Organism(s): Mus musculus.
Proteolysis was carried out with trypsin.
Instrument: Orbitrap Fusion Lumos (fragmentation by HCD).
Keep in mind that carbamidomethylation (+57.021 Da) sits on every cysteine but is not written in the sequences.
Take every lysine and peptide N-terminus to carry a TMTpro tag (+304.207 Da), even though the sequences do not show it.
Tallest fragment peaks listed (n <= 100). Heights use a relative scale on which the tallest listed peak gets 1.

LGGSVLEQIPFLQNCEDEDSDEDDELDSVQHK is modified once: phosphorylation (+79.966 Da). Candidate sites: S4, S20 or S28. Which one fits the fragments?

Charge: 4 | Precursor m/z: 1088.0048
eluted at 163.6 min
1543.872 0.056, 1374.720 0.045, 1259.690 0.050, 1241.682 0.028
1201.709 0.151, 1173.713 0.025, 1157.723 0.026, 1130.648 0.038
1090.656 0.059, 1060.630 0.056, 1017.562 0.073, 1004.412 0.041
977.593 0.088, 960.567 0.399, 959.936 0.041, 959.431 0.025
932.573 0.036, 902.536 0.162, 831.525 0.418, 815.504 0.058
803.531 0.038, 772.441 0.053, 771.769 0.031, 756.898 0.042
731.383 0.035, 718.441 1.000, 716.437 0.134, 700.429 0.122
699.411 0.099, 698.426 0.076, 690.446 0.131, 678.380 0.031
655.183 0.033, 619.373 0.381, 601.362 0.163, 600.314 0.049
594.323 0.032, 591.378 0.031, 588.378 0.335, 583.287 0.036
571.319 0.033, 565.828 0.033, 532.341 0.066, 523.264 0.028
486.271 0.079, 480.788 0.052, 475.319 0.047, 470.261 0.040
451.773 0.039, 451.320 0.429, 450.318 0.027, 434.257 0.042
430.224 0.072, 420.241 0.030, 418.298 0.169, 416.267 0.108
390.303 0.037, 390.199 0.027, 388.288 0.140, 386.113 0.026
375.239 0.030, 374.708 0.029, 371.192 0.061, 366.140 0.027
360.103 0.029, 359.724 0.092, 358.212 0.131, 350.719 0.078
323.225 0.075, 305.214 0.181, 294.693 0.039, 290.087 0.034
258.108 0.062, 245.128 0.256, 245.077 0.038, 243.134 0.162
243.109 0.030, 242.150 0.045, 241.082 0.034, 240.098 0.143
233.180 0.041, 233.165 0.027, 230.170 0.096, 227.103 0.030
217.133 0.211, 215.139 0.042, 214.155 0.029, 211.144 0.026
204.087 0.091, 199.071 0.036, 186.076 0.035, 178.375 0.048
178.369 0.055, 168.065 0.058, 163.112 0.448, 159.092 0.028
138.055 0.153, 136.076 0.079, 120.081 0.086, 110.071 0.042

Placement on S20 fits y5 at 902.536, y6 at 1017.562 and y8 at 1259.690; placement on S28 does not. For b5 at 718.441, b6 at 831.525 and b7 at 960.567, S20 gives a match and placement on S4 gives none. The site of modification is S20; the peptide is LGGSVLEQIPFLQNCEDEDS[Phospho]DEDDELDSVQHK.

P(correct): 99%
Interpreted peaks: 110.071 is imm. H; 120.081 is imm. F; 211.144 is internal IP; 214.155 is internal QI-28; 215.139 is internal LE-28; 217.133 is internal PF-28; 240.098 is internal EQ-18; 242.150 is internal QI; 243.109 is internal QN; 243.134 is internal LE; 245.077 is internal ED; 245.128 is internal PF; 258.108 is internal EQ; 294.693 is y2^2; 305.214 is whole tag; 358.212 is internal IPF; 360.103 is internal DED; 371.192 is internal LEQ; 390.303 is a1; 418.298 is b1; 451.320 is y1; 451.773 is y5^2; 470.261 is internal VLEQ; 475.319 is b2; 486.271 is internal QIPF; 532.341 is b3; 565.828 is y7^2; 588.378 is y2; 591.378 is a4; 600.314 is internal PFLQN; 601.362 is b4-18; 619.373 is b4; 690.446 is a5; 698.426 is y3-18; 699.411 is y3-17; 700.429 is b5-18; 716.437 is y3; 718.441 is b5; 803.531 is a6; 815.504 is y4; 831.525 is b6; 902.536 is y5; 932.573 is a7; 959.431 is y14-98^2; 959.936 is y14-98^2 isotope; 960.567 is b7; 1017.562 is y6; 1130.648 is y7; 1173.713 is a9; 1201.709 is b9; 1241.682 is y8-18; 1259.690 is y8; 1374.720 is y9